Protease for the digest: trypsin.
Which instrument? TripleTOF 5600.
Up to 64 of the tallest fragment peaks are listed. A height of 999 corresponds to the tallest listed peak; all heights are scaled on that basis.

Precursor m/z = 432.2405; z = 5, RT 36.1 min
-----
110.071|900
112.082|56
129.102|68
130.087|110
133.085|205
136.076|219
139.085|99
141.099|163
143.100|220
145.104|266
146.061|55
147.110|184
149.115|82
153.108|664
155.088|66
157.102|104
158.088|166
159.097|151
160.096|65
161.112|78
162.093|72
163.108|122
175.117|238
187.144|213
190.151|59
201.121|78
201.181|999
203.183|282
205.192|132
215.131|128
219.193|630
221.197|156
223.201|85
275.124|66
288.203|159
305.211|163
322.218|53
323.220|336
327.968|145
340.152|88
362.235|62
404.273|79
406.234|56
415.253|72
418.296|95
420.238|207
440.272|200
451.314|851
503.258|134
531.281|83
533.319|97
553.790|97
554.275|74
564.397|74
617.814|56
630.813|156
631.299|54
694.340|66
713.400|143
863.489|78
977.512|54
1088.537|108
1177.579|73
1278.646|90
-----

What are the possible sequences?
[iTRAQ8plex]-HRDYETATLSDIK[iTRAQ8plex]
Assignment confidence: confident
Other possibilities: n/a

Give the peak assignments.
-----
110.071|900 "imm. H"
112.082|56 "?"
129.102|68 "?"
130.087|110 "?"
133.085|205 "?"
136.076|219 "imm. Y"
139.085|99 "?"
141.099|163 "?"
143.100|220 "?"
145.104|266 "?"
146.061|55 "?"
147.110|184 "?"
149.115|82 "?"
153.108|664 "?"
155.088|66 "?"
157.102|104 "?"
158.088|166 "?"
159.097|151 "?"
160.096|65 "?"
161.112|78 "?"
162.093|72 "?"
163.108|122 "?"
175.117|238 "?"
187.144|213 "?"
190.151|59 "?"
201.121|78 "?"
201.181|999 "?"
203.183|282 "?"
205.192|132 "?"
215.131|128 "?"
219.193|630 "?"
221.197|156 "?"
223.201|85 "?"
275.124|66 "?"
288.203|159 "?"
305.211|163 "intact tag"
322.218|53 "?"
323.220|336 "?"
327.968|145 "?"
340.152|88 "?"
362.235|62 "?"
404.273|79 "?"
406.234|56 "?"
415.253|72 "?"
418.296|95 "?"
420.238|207 "?"
440.272|200 "y5^2"
451.314|851 "y1"
503.258|134 "b5^2"
531.281|83 "?"
533.319|97 "?"
553.790|97 "b6^2"
554.275|74 "?"
564.397|74 "y2"
617.814|56 "?"
630.813|156 "b8-H2O^2"
631.299|54 "b8-NH3^2"
694.340|66 "?"
713.400|143 "b3"
863.489|78 "?"
977.512|54 "?"
1088.537|108 "b6-H2O"
1177.579|73 "b7"
1278.646|90 "b8"
-----

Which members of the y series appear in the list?
y1, y2 and y5.